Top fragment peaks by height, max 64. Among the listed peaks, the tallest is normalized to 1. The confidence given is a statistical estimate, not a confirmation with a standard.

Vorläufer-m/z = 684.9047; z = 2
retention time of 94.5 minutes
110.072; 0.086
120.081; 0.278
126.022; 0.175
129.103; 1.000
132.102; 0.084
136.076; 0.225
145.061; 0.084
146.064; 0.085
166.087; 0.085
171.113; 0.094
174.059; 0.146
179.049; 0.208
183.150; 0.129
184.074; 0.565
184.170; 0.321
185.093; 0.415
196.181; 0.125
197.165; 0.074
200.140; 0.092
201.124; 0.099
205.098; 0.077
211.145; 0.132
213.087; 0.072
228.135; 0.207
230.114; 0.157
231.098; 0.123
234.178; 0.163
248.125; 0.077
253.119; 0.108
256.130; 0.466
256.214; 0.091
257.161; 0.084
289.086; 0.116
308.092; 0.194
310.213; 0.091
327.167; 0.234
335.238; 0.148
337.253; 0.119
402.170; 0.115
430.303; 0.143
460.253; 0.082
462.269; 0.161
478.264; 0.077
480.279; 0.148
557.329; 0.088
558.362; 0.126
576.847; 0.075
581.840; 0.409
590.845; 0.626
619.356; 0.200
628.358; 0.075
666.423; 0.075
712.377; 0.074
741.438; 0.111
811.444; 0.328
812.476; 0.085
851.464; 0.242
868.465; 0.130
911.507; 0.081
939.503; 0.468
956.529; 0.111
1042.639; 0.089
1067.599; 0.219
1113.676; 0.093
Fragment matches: 132.102 is y1 +L, 430.303 is y4 +KLG, 558.362 is y6 +GA, 1042.639 is y11, 1113.676 is y12 +A, 185.093 is b2 +[Acetyl]-AA, 256.130 is b3 +A, 327.167 is b4 +A, 712.377 is b8, 811.444 is b9 +V, 868.465 is b10 +G, 939.503 is b11 +A, 1067.599 is b12 +K, 590.845 is b13^2 +L, 619.356 is b14^2 +G, 171.113 is y2-18, 581.840 is b13-18^2, 228.135 is a3, 911.507 is a11, 230.114 is internal-AAS, 257.161 is internal-GAK
Sequence: [Acetyl]-AAAAASRAVGAKLGL (99%)
PTMs: acetylation on the N-terminus; Theoretical neutral mass: 1367.7885 Da; Error: +4.6 ppm; Intensity explained: 41%; Precursor neutral mass: 1367.795 Da; Stretches of unproven order: A1-A2, A5-A8

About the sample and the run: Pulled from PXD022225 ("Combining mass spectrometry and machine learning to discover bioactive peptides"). Sample organism: Mus musculus. Digestion protocol: none (no protease). The peptide ions were fragmented by HCD.